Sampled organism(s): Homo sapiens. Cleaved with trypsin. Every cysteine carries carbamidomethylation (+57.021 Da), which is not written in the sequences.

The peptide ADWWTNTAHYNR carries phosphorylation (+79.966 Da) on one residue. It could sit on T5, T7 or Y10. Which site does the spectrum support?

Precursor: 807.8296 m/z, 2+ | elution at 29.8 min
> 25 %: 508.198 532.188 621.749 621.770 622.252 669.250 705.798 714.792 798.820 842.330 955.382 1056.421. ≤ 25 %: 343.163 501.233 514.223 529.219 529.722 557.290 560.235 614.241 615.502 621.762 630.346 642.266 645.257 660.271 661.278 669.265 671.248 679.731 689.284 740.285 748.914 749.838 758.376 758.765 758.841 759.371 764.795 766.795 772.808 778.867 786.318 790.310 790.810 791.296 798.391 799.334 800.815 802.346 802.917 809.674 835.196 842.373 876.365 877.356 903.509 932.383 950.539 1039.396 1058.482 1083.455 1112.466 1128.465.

Modification at Y10 explains y3 at 532.188, y4 at 669.250 and b9 at 1083.455; modification at T7 does not. Putting the modification on Y10 matches y3 at 532.188, y4 at 669.250 and y7 at 955.382; putting it on T5 does not. ADWWTNTAHY(+79.97)NR, with Y10 as the site.

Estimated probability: 99%
What each peak is:
- y3, 532.188
- y9^2+, 621.762
- b5-H2O, 642.266
- b5, 660.271
- y4, 669.250
- y10-H2O^2+, 705.798
- y10^2+, 714.792
- y5, 740.285
- prec-H3PO4^2+, 758.841
- prec-H2O^2+, 798.820
- y7, 955.382
- y8-NH3, 1039.396
- y8, 1056.421
- b9, 1083.455